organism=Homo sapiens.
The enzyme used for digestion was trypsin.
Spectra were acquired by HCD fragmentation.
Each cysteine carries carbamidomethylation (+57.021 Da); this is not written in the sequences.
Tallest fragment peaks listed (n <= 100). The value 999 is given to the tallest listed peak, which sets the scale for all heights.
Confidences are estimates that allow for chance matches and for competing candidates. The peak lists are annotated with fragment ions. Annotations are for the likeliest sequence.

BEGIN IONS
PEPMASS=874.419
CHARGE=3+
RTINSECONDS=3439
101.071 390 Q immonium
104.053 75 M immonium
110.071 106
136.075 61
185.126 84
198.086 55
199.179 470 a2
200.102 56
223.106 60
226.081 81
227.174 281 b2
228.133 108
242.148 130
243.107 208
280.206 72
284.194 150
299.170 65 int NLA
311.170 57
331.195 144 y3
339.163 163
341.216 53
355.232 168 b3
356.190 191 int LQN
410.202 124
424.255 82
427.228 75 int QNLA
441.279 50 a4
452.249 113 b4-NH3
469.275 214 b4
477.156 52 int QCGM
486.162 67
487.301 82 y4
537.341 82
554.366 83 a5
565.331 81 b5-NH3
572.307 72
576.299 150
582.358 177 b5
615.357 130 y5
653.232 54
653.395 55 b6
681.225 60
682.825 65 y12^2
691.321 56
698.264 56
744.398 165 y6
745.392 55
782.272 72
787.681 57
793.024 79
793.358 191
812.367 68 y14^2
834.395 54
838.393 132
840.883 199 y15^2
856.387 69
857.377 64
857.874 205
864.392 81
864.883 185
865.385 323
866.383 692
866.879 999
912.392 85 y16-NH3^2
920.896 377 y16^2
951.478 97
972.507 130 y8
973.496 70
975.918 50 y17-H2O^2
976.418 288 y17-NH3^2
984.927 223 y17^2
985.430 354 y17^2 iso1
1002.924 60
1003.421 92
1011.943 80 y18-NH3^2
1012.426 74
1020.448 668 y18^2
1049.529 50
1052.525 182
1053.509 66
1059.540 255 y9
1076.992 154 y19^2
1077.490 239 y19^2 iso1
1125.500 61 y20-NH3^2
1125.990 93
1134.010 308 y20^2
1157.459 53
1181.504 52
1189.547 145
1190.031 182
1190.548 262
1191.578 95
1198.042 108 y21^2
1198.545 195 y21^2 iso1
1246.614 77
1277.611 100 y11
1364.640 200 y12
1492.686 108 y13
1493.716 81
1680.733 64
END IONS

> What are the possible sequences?
LLQNLAQCGMQSSMSVEEQRPSK, 99%

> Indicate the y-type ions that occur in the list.
y3, y4, y5, y6, y8, y9, y11, y12, y13, y14, y15, y16, y17, y18, y19, y20 and y21.

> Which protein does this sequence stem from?
Nuclear receptor-interacting protein 1 (NRIP1, P48552), residues 630 to 652.

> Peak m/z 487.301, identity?
m/z 487.301 corresponds to y4, i.e. the last 4 residues (RPSK), charge 1+.